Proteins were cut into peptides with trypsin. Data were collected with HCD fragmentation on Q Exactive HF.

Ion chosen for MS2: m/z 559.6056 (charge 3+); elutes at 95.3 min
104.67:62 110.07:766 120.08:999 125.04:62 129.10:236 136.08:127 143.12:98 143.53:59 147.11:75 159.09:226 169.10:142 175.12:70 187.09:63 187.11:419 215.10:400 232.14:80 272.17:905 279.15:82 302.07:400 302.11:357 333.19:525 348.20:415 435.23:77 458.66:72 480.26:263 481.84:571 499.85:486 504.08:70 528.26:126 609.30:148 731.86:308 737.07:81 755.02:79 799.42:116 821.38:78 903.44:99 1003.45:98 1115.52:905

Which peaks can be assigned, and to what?
* 175.12 = y1
* 232.14 = y2
* 333.19 = y3
* 480.26 = y4
* 609.30 = y5
* 903.44 = y7
* 1115.52 = y9
* 731.86 = y12^2
* 215.10 = b2
* 187.11 = a2
* 348.20 = int(PLH)
* 110.07 = imm H
* 120.08 = imm F

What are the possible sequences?
VDPLHPDFFEFTGR
Match confidence: almost certain
Also possible: none

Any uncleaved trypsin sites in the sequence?
Missed sites: 0.